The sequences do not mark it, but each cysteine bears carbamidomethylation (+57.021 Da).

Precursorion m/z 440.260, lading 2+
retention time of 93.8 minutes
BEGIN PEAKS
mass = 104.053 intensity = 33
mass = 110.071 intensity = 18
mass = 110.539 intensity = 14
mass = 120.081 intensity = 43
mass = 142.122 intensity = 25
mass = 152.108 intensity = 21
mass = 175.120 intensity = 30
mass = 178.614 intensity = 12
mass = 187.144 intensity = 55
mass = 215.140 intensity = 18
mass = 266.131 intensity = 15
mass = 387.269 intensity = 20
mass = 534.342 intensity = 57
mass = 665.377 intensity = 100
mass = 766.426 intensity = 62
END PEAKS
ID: LTMFVLR
Match probability: 99%
Alternative assignments: -
PTMs: none; Molecular formula: C41H70N10O9S; Calculated mass: 878.5048 Da; Explained intensity: 80%; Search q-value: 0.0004; Taxon: Cupriavidus metallidurans; Precursor neutral mass: 878.505 Da; Stretches of unproven order: V5-L6
Matched peaks: [(665.377, "y5+"), (766.426, "y6+"), (534.342, "y4+"), (187.144, "a2+"), (120.081, "imm. F"), (104.053, "imm. M"), (175.120, "y1+"), (387.269, "y3+"), (215.140, "b2+")]

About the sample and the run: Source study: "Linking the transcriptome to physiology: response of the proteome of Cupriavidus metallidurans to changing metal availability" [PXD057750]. Species sampled: Cupriavidus metallidurans CH34. Recorded for this sample: medium: Tris-buffered mineral salt medium with sodium gluconate. Proteolytic enzyme: trypsin. Instrument: Orbitrap Exploris 480; fragmentation: HCD.